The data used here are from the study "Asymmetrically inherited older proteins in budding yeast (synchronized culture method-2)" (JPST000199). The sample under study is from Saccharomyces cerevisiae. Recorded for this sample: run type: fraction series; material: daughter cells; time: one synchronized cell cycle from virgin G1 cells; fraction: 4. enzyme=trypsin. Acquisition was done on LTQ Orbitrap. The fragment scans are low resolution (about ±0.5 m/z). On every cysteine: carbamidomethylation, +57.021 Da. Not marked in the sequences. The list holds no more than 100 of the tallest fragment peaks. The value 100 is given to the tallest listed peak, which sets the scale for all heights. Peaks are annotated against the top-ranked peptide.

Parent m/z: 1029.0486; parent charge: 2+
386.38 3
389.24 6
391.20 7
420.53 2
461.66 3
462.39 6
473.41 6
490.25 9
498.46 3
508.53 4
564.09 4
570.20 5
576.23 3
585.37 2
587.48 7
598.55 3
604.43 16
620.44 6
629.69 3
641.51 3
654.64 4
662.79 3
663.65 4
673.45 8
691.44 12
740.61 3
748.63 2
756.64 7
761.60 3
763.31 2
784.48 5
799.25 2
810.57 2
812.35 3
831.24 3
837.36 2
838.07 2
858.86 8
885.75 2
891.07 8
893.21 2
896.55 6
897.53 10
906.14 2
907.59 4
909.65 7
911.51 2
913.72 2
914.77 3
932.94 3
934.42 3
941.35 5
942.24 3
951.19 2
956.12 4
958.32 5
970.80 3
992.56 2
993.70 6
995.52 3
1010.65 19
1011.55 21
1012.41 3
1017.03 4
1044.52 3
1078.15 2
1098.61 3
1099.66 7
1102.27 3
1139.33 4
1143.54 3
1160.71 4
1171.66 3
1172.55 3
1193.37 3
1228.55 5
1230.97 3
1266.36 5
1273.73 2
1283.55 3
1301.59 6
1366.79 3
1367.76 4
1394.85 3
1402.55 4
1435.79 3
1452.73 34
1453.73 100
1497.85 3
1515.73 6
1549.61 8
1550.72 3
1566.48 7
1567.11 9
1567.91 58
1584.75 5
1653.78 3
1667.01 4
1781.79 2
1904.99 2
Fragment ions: 508.53 (y4), 756.64 (y6 +TF), 1099.66 (y9 +ETI), 1228.55 (y10 +E), 1453.73 (y12 +PQ), 1567.91 (y13 +N), 1667.01 (y14 +V), 891.07 (y15 2+ +N), 391.20 (b3 +YIN), 490.25 (b4 +V), 604.43 (b5 +N), 958.32 (b8 +PQE), 1301.59 (b11 +ETI), 1402.55 (b12 +T), 1549.61 (b13 +F), 1904.99 (b16 +LIE), 1435.79 (y12-H2O), 812.35 (b7-NH3), 941.35 (b8-NH3), 1171.66 (b10-NH3), 1283.55 (b11-H2O), 462.39 (a4), 576.23 (a5), 673.45 (a6), 942.24 (b8-NH3 isotope)
Sequence: YINVNPQEETITFLIEK[Label:13C(6)]
Confidence in the match: confident, 99%
Alternative assignments: none
Elemental formula: C88[13C]6H147N21O30; Calculated monoisotopic mass: 2056.0824 Da; Error: +0.1 ppm; Explained intensity: 45%; Backbone bonds with an ion: 10 of 16; Protein match: Proteasome component ECM29 (ECM29, P38737); Protein positions: 1661-1677; Observed mass: 2056.083 Da; Stretches of unproven order: Y1-I2, P6-Q7, E9-I11, L14-E16